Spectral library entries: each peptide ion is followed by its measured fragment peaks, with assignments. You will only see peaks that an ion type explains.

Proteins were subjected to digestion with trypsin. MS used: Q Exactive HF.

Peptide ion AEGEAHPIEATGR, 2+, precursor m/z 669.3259
175.119;0.039 "y1"
201.086;0.035 "b2"
209.102;0.035 "AH internal"
258.108;0.051 "b3"
404.224;0.058 "y4"
440.735;0.071 "y8^2+"
567.250;0.215 "a6"
569.286;0.098 "y11^2+"
595.245;0.276 "b6"
743.402;1.000 "y7"
880.458;0.109 "y8"
951.502;0.052 "y9"
1137.561;0.016 "y11"
Estimated probability: 0.99

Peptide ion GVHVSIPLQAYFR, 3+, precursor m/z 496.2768
175.118;0.454 "y1"
183.149;0.170 "IP-28 internal"
201.123;0.564 "SI internal"
211.143;0.086 "IP internal"
294.155;0.157 "b3"
322.186;0.159 "y2"
336.694;0.270 "b7-18^2+"
345.699;0.175 "b7^2+"
393.221;0.041 "b4"
462.245;0.160 "b5-18"
480.256;0.101 "b5"
485.249;0.381 "y3"
556.286;0.977 "y4"
575.328;0.575 "b6-18"
593.338;0.414 "b6"
667.317;0.292 "y5-17"
684.344;1.000 "y5"
797.429;0.087 "y6"
Estimated probability: 0.99

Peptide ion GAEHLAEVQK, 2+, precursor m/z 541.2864
147.112;0.955 "y1"
257.160;0.094 "y2-18"
258.144;0.565 "y2-17"
367.172;0.327 "a4"
374.239;0.092 "y3"
395.167;0.556 "b4"
412.734;0.668 "y7^2+"
468.245;0.093 "y8-18^2+"
480.256;0.304 "a5"
508.251;0.428 "b5"
574.317;0.771 "y5"
579.288;0.100 "b6"
687.402;0.867 "y6"
708.330;1.000 "b7"
807.395;0.700 "b8"
824.462;0.092 "y7"
Estimated probability: 0.99

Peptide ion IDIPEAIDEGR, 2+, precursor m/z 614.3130
175.118;0.216 "y1"
185.128;0.021 "AI internal"
199.107;0.085 "PE-28 internal"
201.122;0.158 "a2"
227.101;0.089 "PE internal"
229.117;0.397 "b2"
232.139;0.041 "y2"
298.137;0.072 "PEA internal"
361.181;0.142 "y3"
443.714;0.534 "y8^2+"
476.206;0.116 "y4"
589.289;0.050 "y5"
660.327;0.279 "y6"
789.370;0.132 "y7"
886.421;1.000 "y8"
Estimated probability: 0.99

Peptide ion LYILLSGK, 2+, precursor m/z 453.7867
147.112;0.121 "y1"
173.128;0.022 "LS-28 internal"
199.180;0.177 "IL-28 internal"
201.123;0.103 "LS internal"
204.133;0.145 "y2"
227.174;0.202 "IL internal"
249.159;1.000 "a2"
277.153;0.399 "b2"
291.165;0.493 "y3"
404.248;0.396 "y4"
517.332;0.389 "y5"
630.416;0.855 "y6"
793.480;0.195 "y7"
Estimated probability: 0.99

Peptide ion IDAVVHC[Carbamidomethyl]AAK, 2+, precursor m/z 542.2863
147.112;0.355 "y1"
201.123;0.378 "a2"
229.117;1.000 "b2"
300.155;0.659 "b3"
428.228;0.179 "y8^2+"
449.214;0.094 "y4"
485.739;0.203 "y9^2+"
586.275;0.801 "y5"
685.343;0.993 "y6"
784.408;0.086 "y7"
855.450;0.238 "y8"
970.473;0.358 "y9"
Estimated probability: 0.99